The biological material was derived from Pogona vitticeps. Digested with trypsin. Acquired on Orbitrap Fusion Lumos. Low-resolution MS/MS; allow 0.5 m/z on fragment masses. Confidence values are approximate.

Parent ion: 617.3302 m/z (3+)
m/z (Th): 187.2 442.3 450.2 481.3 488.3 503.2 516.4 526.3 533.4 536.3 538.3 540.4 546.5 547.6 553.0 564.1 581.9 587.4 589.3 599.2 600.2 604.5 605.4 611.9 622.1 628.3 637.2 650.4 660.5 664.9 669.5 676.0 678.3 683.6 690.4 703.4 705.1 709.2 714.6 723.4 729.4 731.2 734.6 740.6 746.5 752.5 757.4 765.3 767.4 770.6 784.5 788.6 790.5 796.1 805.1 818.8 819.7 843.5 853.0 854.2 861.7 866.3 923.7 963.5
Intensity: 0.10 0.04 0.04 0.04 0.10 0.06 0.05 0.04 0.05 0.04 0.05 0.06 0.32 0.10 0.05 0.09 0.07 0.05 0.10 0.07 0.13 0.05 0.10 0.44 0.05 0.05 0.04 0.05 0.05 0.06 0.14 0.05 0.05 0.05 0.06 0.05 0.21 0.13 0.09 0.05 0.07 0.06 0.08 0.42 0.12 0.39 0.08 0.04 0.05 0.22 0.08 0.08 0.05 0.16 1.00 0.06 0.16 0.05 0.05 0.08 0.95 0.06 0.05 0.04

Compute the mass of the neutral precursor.
1848.969 Da, found by subtracting 1.00728 from the m/z and multiplying the difference by 3.

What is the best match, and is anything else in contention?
{"KLEAAEDIAYQLSRSR": 0.98}

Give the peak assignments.
ion	m/z
y6	746.5
y11++	669.5
y12++	705.1
y13++	740.6
y14++	805.1
y15++	861.7
b4	442.3
b7	757.4
b10++	553.0
y14-H2O++	796.1
y4-NH3 or y13-H2O+++	488.3

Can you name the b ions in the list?
b4, b7 and b10.

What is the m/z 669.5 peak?
For m/z 669.5, the assignment is y11++: the last 11 residues (EDIAYQLSRSR), charge 2+.

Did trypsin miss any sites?
2 missed, following K1 and R14.